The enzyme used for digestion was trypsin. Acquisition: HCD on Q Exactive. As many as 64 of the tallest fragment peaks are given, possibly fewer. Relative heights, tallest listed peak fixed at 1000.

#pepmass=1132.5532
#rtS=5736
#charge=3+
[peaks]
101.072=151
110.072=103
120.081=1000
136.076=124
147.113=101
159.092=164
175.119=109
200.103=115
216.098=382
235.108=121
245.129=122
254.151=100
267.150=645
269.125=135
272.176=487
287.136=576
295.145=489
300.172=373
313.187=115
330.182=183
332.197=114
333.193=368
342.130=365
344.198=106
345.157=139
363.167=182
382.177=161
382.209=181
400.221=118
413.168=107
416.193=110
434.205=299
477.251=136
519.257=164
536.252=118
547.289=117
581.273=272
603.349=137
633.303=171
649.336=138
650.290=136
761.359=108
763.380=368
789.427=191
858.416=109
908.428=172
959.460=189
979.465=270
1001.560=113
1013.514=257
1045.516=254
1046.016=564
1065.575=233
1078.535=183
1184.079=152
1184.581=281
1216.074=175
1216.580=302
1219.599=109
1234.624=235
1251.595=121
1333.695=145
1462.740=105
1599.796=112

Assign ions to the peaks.
* 101.072 = Imm-Q
* 110.072 = Imm-H
* 120.081 = Imm-F
* 147.113 = y1+
* 159.092 = Imm-W
* 200.103 = int QA
* 216.098 = int SQ
* 235.108 = int FS
* 245.129 = int PF
* 267.150 = a2+
* 269.125 = int SQA-H2O
* 287.136 = int SQA
* 295.145 = b2+
* 313.187 = int QAL
* 333.193 = y2+
* 342.130 = int PED
* 344.198 = int PFV
* 345.157 = int FSQ-H2O
* 363.167 = int FSQ
* 382.177 = b3+
* 400.221 = int SQAL
* 413.168 = int APED
* 434.205 = int FSQA
* 519.257 = y4+
* 581.273 = b5+
* 633.303 = y5+
* 761.359 = y6+
* 763.380 = b7-H2O+
* 908.428 = y7+
* 979.465 = y8+
* 1013.514 = y18-CH4SO++
* 1045.516 = y18++
* 1046.016 = y18++ isotope
* 1078.535 = y9+
* 1184.079 = y21-CH4SO++
* 1184.581 = y21-CH4SO++ isotope
* 1216.074 = y21++
* 1216.580 = y21++ isotope
* 1219.599 = y22-CH4SO++
* 1234.624 = y11+
* 1251.595 = y22++
* 1333.695 = y12+
* 1462.740 = y13+
* 1599.796 = y14+

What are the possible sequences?
1. FFSQALSIAPEDPFVM[+15.9949]HEVGVVAFQNGEWK, probability 0.99

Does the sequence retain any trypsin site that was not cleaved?
Missed sites: 0.

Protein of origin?
Cell division cycle protein 16 homolog (CDC16, Q13042), residues 390 to 419.

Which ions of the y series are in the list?
y1, y2, y4, y5, y6, y7, y8, y9, y11, y12, y13, y14, y18, y21 and y22.

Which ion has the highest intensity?
m/z 120.081: Imm-F, the immonium ion of phenylalanine.